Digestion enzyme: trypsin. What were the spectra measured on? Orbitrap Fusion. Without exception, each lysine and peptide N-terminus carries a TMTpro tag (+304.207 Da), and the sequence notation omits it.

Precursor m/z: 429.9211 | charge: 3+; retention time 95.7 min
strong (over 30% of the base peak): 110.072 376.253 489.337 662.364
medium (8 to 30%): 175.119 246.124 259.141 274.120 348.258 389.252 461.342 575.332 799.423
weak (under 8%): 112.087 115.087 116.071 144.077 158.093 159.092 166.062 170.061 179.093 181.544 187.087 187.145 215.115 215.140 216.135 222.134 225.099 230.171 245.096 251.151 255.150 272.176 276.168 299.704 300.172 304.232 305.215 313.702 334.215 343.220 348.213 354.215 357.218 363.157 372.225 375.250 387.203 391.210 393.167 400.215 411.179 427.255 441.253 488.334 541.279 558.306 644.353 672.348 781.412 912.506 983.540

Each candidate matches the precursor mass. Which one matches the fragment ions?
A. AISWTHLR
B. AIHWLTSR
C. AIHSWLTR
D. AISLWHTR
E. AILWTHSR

Answer: C, AIHSWLTR. Looking at matched b and y ions, we get 6 for A, 8 for B, 12 for C, 7 for D and 6 for E.

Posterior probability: 99%
Fragment assignments: immonium H at 110.072; immonium R-NH3 at 112.087; y1-NH3 at 158.093; immonium W at 159.092; y1 at 175.119; int. LT-CO at 187.145; int. LT at 215.140; int. HS at 225.099; int. SW-CO at 246.124; int. IH at 251.151; y2-NH3 at 259.141; int. WL-CO at 272.176; int. SW at 274.120; y2 at 276.168; int. WL at 300.172; intact tag at 305.215; b3++ at 313.702; b4-H2O++ at 348.213; a1 at 348.258; b4++ at 357.218; y3-NH3 at 372.225; b1 at 376.253; int. SWL at 387.203; y3 at 389.252; y6-H2O++ at 391.210; int. HSW-H2O at 393.167; y6++ at 400.215; int. HSW at 411.179; b5-H2O++ at 441.253; a2 at 461.342; b2 at 489.337; y4-NH3 at 558.306; y4 at 575.332; y5-H2O at 644.353; y5 at 662.364; y6-H2O at 781.412; y6 at 799.423; y7 at 912.506